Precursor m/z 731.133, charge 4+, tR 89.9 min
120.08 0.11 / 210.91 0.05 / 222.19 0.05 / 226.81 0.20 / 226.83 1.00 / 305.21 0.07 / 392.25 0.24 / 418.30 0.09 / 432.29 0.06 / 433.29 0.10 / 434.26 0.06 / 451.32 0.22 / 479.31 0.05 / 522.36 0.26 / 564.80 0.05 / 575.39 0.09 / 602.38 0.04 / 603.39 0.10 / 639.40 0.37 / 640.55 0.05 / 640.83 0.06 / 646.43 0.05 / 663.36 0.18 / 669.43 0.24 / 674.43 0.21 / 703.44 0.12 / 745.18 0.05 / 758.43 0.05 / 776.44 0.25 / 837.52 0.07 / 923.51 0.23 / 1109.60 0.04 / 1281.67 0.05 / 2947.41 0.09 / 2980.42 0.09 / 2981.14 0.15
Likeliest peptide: [TMTpro]-EAGTIFWNGPM[Oxidation]GIFENPAFAK[TMTpro] (confidence 0.90)
Elemental formula: C124[13C]14H203N27[15N]4O36S | Share of listed intensity explained: 35% | Backbone bonds with an ion: 9 of 20 | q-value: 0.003 | From protein: Phosphoglycerate kinase (pgk, P62410)
Labelled peaks: F immonium 120.08; intact tag 305.21; b1 434.26; y1 451.32; y2 522.36; b4 663.36; y3 669.43; b5-H2O 758.43; b5 776.44; y5 837.52; b6 923.51; b7 1109.60

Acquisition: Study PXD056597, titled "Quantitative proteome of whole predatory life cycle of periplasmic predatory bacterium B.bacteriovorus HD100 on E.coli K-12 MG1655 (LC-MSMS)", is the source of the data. Source organism: Bdellovibrio bacteriovorus HD100. Cleaved with trypsin. Measurements were performed with Orbitrap Fusion Lumos as the instrument.